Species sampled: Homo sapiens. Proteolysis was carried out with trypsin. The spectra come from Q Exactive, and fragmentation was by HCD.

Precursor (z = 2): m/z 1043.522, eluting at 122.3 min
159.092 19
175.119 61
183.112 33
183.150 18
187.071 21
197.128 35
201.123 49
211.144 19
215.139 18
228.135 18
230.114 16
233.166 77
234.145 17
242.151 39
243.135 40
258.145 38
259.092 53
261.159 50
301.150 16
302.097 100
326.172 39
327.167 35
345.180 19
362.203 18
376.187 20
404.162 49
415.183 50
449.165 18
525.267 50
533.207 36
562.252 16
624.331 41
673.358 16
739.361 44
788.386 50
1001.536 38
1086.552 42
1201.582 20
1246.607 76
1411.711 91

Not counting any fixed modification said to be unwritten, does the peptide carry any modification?
No, nothing to report.

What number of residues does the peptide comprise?
It has 18 residues.

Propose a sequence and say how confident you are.
1. FLDGELPLDSFIDVYQSK, almost certain

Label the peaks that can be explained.
233.166 is a2+, 234.145 is y2+, 261.159 is b2+, 302.097 is int. DGE, 326.172 is int. PLD, 345.180 is y3-NH3+, 362.203 is y3+, 376.187 is b3+, 415.183 is int. LDGE, 525.267 is y4+, 562.252 is b5+, 624.331 is y5+, 673.358 is int. PLDSFI, 739.361 is y6+, 1086.552 is y9+, 1201.582 is y10+, 1411.711 is y12+

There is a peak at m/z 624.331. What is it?
m/z: 624.331 | Ion: y5+ | Description: the last 5 residues (VYQSK), charge 1+

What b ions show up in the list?
b2, b3 and b5.

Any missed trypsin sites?
No, none.